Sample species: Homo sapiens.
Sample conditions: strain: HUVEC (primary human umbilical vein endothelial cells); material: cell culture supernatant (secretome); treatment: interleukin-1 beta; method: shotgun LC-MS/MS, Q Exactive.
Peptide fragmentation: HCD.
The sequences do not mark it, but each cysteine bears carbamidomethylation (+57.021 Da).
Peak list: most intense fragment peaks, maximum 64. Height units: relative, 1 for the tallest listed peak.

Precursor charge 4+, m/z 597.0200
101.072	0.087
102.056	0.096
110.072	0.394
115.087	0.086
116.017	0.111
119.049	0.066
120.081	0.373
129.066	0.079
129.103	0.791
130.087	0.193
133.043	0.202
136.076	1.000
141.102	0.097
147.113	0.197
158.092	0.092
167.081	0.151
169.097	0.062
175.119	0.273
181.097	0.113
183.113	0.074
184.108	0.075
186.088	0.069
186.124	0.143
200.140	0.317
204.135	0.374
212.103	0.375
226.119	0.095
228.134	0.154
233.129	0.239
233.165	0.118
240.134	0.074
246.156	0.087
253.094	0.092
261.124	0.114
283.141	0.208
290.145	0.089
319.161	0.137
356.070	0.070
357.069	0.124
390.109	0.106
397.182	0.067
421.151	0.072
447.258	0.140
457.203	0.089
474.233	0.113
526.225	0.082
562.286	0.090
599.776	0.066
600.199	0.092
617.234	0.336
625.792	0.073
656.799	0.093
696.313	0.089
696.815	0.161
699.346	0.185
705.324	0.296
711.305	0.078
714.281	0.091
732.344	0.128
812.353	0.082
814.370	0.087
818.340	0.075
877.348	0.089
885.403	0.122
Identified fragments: 147.113 [y1 +K], 204.135 [y2 +G], 319.161 [y3 +D], 447.258 [y4 +K], 562.286 [y5 +D], 699.346 [y6 +H], 814.370 [y7 +D], 885.403 [y8 +A], 599.776 [y11^2 +ANQ], 656.799 [y12^2 +N], 705.324 [y13^2 +P], 228.134 [b2 +NL], 457.203 [b4 +DN], 617.234 [b5 +C], 714.281 [b6 +P], 877.348 [b7 +Y], 129.103 [y1-18], 130.087 [y1-17], 186.124 [y2-18], 696.313 [y13-18^2], 696.815 [y13-17^2], 200.140 [a2], 158.092 [int NA-28], 184.108 [int PN-28], 186.088 [int NA], 212.103 [int PN], 233.129 [int PY-28], 253.094 [int DH], 261.124 [int PY], 283.141 [int PNA], 390.109 [int DNC], 397.182 [int PNAN], 474.233 [int YVPN], 101.072 [imm Q], 110.072 [imm H], 133.043 [imm C(cam)], 136.076 [imm Y]
Rank 1: NLDNCPYVPNANQADHDKDGK (very strong)
Formula: C98H149N31O37S
Theoretical neutral mass: 2384.0451 Da
Mass error: +2.4 ppm
Species: Homo sapiens
Residues whose order the peaks leave open: N1-L2, D3-N4, A11-Q13